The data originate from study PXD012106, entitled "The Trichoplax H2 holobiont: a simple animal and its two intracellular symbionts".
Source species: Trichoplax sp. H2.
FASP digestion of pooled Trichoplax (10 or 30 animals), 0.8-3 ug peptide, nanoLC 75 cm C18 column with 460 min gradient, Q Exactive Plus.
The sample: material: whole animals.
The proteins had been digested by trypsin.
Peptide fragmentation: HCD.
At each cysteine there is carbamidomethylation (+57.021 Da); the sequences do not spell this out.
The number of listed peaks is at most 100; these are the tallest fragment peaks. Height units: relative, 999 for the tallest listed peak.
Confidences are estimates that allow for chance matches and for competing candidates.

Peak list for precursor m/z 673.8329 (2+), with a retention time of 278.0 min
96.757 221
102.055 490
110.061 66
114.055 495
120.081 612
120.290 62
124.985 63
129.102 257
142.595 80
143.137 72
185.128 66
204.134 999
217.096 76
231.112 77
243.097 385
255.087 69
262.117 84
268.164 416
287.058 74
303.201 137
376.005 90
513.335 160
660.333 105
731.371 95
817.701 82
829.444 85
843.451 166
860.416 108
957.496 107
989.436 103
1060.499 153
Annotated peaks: 204.134 = y2; 120.081 = immonium F; 114.055 = b1; 102.055 = immonium E; 243.097 = b2; 129.102 = y1-H2O; 843.451 = y8; 513.335 = y5; 303.201 = y3; 957.496 = y9; 262.117 = int(FN)
Sequence: [+42.0106]-AEFNSENPLVGK
Conf.: 99%
Calculated mass: 1345.6514 Da
Precursor error: -0.1 ppm
Matched intensity: 64%
Bonds covered: 7 of 11
Measured neutral mass: 1345.651 Da
Order not shown by the fragments: S5-N7, P8-L9, G11-K12